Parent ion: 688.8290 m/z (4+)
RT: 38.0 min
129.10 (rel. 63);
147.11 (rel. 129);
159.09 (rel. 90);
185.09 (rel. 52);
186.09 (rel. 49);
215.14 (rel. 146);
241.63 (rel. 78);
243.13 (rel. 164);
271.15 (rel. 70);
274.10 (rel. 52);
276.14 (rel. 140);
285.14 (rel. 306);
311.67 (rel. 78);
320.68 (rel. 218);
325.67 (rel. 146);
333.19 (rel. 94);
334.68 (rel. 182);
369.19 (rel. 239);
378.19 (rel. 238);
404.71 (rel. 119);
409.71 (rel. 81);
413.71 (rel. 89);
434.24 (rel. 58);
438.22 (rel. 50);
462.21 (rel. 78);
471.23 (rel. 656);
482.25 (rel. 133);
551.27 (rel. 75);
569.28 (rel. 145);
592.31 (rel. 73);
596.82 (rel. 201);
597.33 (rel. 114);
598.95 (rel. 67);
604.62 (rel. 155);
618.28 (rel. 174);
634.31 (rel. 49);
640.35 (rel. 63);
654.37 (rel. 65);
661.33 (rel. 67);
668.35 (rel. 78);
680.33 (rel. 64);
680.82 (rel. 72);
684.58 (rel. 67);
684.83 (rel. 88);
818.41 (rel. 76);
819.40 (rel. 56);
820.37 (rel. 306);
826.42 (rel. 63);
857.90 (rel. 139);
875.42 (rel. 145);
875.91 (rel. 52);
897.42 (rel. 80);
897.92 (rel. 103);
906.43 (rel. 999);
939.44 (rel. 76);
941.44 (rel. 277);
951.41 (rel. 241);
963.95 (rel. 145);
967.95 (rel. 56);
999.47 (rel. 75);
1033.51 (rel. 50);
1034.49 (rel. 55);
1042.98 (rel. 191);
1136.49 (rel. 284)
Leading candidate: SRTHSVSADPSCRPGPGGQGPESATWK
Match confidence: 99%
Explained intensity: 71%
Backbone bonds with an ion: 14 of 26
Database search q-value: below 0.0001
Protein match: Capping protein, Arp2/3 and myosin-I linker protein 2 (Carmil2, Q3V3V9)
Neutral mass: 2751.287 Da
Assignments: [(906.43, "y18^2+"), (471.23, "b9^2+"), (285.14, "b5^2+"), (941.44, "b9"), (369.19, "b7-H2O^2+"), (378.19, "b7^2+"), (1042.98, "y21^2+"), (334.68, "b6^2+"), (604.62, "y18^3+"), (325.67, "b6-H2O^2+"), (569.28, "b5"), (963.95, "y19^2+"), (875.42, "y8"), (276.14, "b5-H2O^2+"), (857.90, "y17^2+"), (482.25, "b4"), (147.11, "y1"), (404.71, "b8-H2O^2+"), (897.92, "y18-NH3^2+"), (333.19, "y2"), (159.09, "immonium W"), (413.71, "b8^2+"), (684.83, "y14^2+"), (409.71, "y7^2+"), (897.42, "y18-H2O^2+"), (241.63, "b4^2+"), (462.21, "b13^3+"), (668.35, "b6"), (818.41, "y7"), (939.44, "b19^2+"), (551.27, "b5-H2O"), (999.47, "y20^2+"), (592.31, "y5"), (684.58, "precursor-NH3^4+"), (826.42, "b8"), (129.10, "y1-H2O"), (640.35, "a6"), (434.24, "y3"), (967.95, "b20^2+"), (274.10, "internal-SAD"), (185.09, "internal-PS"), (438.22, "y8^2+"), (186.09, "internal-GQ")]

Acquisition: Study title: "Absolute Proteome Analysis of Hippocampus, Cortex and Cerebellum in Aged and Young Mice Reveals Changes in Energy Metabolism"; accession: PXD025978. Taxon: Mus musculus. The sample: strain: C57BL/10J; extract: SDS lysate, MED FASP LysC and trypsin digest. Cleaved with trypsin. Fragmentation by HCD; spectra measured on Q Exactive HF.